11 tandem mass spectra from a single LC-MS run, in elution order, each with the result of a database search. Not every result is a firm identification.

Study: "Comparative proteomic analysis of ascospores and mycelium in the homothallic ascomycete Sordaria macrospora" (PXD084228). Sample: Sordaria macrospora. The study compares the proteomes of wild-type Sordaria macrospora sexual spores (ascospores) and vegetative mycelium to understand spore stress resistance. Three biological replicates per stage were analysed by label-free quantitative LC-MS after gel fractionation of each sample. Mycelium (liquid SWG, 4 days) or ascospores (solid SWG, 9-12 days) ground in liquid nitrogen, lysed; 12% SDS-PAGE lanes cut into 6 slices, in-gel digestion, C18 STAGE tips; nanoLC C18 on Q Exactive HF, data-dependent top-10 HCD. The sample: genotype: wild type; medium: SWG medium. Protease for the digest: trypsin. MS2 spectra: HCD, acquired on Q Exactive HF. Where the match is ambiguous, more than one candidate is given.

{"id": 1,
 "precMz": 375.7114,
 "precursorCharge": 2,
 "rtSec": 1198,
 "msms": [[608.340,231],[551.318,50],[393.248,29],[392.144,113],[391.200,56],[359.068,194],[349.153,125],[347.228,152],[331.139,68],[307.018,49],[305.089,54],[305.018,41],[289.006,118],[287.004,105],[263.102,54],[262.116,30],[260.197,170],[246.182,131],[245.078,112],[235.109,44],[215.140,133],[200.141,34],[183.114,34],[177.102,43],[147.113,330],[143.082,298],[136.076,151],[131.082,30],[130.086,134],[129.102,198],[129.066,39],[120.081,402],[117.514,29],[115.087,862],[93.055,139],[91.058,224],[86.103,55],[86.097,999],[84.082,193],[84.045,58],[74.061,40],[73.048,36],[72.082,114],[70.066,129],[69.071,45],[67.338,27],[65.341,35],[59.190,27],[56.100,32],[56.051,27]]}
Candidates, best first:
1) AAGGFSLK	confident, 98%
Modified residues: none
Precursor error: +1.4 ppm
From protein: Nicotinate-nucleotide pyrophosphorylase [carboxylating] (SMACR_12623, A0A8S8ZML3)
Stretches of unproven order: G4-F5
Assignments: 86.10 -> imm(L/I), 115.09 -> a2, 120.08 -> imm(F), 147.11 -> y1, 143.08 -> b2, 608.34 -> y6, 129.10 -> y1-H2O, 84.08 -> imm(K-NH3), 260.20 -> y2, 347.23 -> y3, 130.09 -> y1-NH3, 349.15 -> internal GGFS, 551.32 -> y5, 235.11 -> internal FS, 129.07 -> internal AG, 262.12 -> internal GGF

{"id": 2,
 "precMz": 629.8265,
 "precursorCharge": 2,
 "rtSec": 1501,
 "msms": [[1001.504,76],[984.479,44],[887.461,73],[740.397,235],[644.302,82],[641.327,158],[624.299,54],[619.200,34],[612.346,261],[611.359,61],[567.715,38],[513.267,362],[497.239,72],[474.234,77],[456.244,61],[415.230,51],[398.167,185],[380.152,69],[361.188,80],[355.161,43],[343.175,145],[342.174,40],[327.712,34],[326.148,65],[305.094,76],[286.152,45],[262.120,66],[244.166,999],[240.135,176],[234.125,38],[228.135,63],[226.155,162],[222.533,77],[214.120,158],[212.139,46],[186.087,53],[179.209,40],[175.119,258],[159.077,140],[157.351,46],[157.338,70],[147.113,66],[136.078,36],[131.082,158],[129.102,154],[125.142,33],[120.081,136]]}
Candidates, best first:
1) GTVNFVQGPDPK	confident, 99%
Modified residues: none
Precursor error: +2.5 ppm
From protein: E2 ubiquitin-conjugating enzyme (SMACR_01081, A0A8S8ZKF3)
Stretches of unproven order: G1-T2, P9-D10
Assignments: 244.17 -> y2, 513.27 -> y5, 740.40 -> y7, 398.17 -> internal QGPD, 240.14 -> b3-H2O, 226.16 -> y2-H2O, 641.33 -> y6, 214.12 -> internal VN, 131.08 -> a2, 129.10 -> y1-H2O, 159.08 -> b2, 120.08 -> imm(F), 361.19 -> internal VNF, 1001.50 -> y9, 887.46 -> y8, 262.12 -> internal NF, 147.11 -> y1, 228.14 -> internal VQ, 456.24 -> y4, 624.30 -> y6-NH3, 186.09 -> internal QG, 984.48 -> y9-NH3, 355.16 -> b4-NH3, 234.13 -> internal NF-CO

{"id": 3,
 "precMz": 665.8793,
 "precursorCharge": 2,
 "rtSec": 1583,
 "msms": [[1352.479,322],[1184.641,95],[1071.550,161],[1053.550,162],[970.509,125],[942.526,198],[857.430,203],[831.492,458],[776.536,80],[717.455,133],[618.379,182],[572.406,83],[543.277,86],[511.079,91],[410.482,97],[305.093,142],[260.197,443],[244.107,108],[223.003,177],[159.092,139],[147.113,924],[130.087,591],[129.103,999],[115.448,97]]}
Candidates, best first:
1) KGWQNVGSLTIK	confident, 99%
Modified residues: none
Precursor error: +2.7 ppm
From protein: Ribosomal protein (SMACR_06705, A0A8S8ZX73)
Stretches of unproven order: K1-Q4, G7-S8
Assignments: 129.10 -> y1-H2O, 147.11 -> y1, 130.09 -> y1-NH3, 831.49 -> y8, 260.20 -> y2, 857.43 -> b8, 942.53 -> y9-NH3, 618.38 -> y6, 1053.55 -> b10-H2O, 1071.55 -> b10, 159.09 -> imm(W), 717.46 -> y7, 970.51 -> b9, 244.11 -> internal GW, 1184.64 -> b11

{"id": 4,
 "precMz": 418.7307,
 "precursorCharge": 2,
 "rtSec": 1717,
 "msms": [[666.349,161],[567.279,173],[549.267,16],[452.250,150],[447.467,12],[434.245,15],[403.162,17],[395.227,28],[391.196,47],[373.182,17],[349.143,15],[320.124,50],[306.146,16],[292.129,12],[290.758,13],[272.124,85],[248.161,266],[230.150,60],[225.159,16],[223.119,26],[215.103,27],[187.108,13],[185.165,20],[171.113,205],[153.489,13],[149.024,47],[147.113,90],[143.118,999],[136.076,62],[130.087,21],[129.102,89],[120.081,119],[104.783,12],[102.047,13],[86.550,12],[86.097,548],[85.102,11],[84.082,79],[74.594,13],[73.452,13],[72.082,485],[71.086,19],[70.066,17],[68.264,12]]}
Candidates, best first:
1) GLVDGFTK	confident, 99%
Modified residues: none
Precursor error: +3.4 ppm
From protein: Mitochondrial phosphate carrier protein (SMACR_01187, A0A8S8ZVT5)
Stretches of unproven order: G1-L2
Assignments: 143.12 -> a2, 86.10 -> imm(L/I), 72.08 -> imm(V), 248.16 -> y2, 171.11 -> b2, 567.28 -> y5, 666.35 -> y6, 452.25 -> y4, 120.08 -> imm(F), 147.11 -> y1, 129.10 -> y1-H2O, 272.12 -> internal VDG, 84.08 -> imm(K-NH3), 230.15 -> y2-H2O, 320.12 -> internal DGF, 395.23 -> y3, 215.10 -> internal VD, 130.09 -> y1-NH3, 306.15 -> internal GFT, 549.27 -> y5-H2O, 434.25 -> y4-H2O, 187.11 -> internal VD-CO

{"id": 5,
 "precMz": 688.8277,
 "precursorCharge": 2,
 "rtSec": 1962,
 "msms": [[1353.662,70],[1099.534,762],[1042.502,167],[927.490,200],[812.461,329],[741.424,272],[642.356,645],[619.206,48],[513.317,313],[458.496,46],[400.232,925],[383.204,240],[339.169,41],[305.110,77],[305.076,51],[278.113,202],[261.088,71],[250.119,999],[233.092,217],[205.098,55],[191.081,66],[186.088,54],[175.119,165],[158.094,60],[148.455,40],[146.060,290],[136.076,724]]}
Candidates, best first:
1) NYGDDAVEIPGAR	confident, 99%
Modified residues: none
Precursor error: +2.9 ppm
From protein: Uncharacterized protein (SMACR_02799, A0A8S8ZVC2)
Stretches of unproven order: N1-Y2, P10-A12
Assignments: 250.12 -> a2, 400.23 -> y4, 1099.53 -> y11, 136.08 -> imm(Y), 642.36 -> y6, 812.46 -> y8, 513.32 -> y5, 741.42 -> y7, 383.20 -> y4-NH3, 278.11 -> b2, 927.49 -> y9, 1042.50 -> y10, 175.12 -> y1, 261.09 -> b2-NH3, 158.09 -> y1-NH3, 619.21 -> b6-NH3

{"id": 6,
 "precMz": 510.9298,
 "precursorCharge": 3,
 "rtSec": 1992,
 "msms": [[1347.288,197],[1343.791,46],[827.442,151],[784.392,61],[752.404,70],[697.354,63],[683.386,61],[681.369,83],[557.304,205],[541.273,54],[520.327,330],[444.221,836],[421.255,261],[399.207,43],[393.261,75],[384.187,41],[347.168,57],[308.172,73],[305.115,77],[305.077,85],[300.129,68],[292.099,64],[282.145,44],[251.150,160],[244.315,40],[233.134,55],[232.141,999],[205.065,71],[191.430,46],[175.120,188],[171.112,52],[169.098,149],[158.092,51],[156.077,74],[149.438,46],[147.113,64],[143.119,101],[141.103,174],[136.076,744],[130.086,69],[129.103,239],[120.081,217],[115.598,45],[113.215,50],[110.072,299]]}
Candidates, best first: no peptide assigned

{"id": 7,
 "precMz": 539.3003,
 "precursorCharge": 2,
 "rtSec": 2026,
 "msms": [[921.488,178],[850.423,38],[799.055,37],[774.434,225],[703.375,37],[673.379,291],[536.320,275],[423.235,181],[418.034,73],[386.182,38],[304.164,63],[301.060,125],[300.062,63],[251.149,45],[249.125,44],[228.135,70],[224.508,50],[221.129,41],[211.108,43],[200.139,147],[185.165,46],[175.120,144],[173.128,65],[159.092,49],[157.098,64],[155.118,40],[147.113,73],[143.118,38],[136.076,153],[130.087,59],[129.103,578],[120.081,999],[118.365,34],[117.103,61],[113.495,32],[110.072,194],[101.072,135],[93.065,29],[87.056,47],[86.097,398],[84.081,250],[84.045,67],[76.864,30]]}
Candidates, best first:
1) GVFTHLFTR	fairly confident, 90%
Modified residues: none
Precursor error: +8.7 ppm
From protein: Glutamine amidotransferase domain-containing protein (SMACR_01038, A0A8S8ZRX7)
Stretches of unproven order: G1-V2, F7-T8
Assignments: 120.08 -> imm(F), 129.10 -> a2, 86.10 -> imm(L/I), 673.38 -> y5, 536.32 -> y4, 774.43 -> y6, 110.07 -> imm(H), 423.24 -> y3, 921.49 -> y7, 175.12 -> y1, 157.10 -> b2, 304.16 -> b3, 251.15 -> internal HL, 249.13 -> internal FT, 221.13 -> internal FT-CO, 386.18 -> internal FTH

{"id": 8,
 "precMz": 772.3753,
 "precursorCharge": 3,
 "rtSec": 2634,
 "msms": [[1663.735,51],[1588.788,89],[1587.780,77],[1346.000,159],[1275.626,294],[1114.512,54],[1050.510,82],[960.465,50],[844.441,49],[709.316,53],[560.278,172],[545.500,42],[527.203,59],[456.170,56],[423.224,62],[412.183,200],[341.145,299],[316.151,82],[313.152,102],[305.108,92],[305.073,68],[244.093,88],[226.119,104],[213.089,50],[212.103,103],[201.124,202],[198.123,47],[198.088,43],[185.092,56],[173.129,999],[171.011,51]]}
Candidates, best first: unknown

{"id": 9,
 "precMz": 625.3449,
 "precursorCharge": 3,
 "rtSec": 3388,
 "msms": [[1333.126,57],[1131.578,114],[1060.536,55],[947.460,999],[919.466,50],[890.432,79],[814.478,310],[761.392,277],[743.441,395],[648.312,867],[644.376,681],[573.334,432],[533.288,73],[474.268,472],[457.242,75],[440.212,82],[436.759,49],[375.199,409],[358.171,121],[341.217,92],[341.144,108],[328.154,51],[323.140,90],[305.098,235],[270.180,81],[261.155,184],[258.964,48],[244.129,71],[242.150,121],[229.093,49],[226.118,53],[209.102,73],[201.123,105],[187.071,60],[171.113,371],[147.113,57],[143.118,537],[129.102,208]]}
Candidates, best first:
1) AHGGPIDIEGIAVAVVNNK	confident, 99%
Modified residues: none
Precursor error: +3.8 ppm
From protein: Pathogen-related protein (SMACR_04517, A0A8S8ZL41)
Stretches of unproven order: A1-H2, G3-I6
Assignments: 947.46 -> b10, 648.31 -> b7, 644.38 -> y6, 143.12 -> internal GI-CO, 474.27 -> y4, 573.33 -> y5, 375.20 -> y3, 743.44 -> y7, 171.11 -> internal GI, 814.48 -> y8, 761.39 -> b8, 129.10 -> y1-H2O, 261.16 -> y2, 358.17 -> y3-NH3, 242.15 -> internal GIA, 1131.58 -> b12, 341.22 -> internal GIAV, 270.18 -> internal VAV, 890.43 -> b9, 457.24 -> y4-NH3, 209.10 -> b2, 533.29 -> b6, 244.13 -> y2-NH3, 187.07 -> internal EG, 147.11 -> y1, 1060.54 -> b11, 919.47 -> a10, 229.09 -> internal NN

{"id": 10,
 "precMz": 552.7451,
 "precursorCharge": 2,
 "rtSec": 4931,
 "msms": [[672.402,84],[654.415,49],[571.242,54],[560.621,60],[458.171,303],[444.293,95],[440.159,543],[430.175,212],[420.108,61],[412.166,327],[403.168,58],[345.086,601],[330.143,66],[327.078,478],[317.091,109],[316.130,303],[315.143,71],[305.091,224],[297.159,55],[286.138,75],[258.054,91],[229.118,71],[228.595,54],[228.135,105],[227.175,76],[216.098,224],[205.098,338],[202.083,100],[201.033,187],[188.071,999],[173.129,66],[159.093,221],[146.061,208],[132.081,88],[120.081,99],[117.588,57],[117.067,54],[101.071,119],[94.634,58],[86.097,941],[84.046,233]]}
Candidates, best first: no reliable match

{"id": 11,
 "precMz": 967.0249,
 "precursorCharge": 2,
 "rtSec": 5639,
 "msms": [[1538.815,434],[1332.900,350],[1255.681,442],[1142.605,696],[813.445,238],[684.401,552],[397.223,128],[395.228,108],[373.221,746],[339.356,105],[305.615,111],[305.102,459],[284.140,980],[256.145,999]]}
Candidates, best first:
1) [-17.0265]-QLGLPWITDIEPTIPTR	fairly confident, 90%
Modified residues: cyclisation to pyroglutamate on the N-terminus
Precursor error: -0.2 ppm
From protein: Methylthioribulose-1-phosphate dehydratase (MDE1, A0A8S8ZZ09)
Stretches of unproven order: Q1-L4, P5-W6, T8-I10, P12-I14, P15-R17
Assignments: 256.15 -> internal PW-CO, 284.14 -> internal PW, 373.22 -> y3, 1142.61 -> y10, 684.40 -> y6, 1255.68 -> y11, 1538.82 -> y13, 813.45 -> y7, 397.22 -> internal LPW, 395.23 -> b4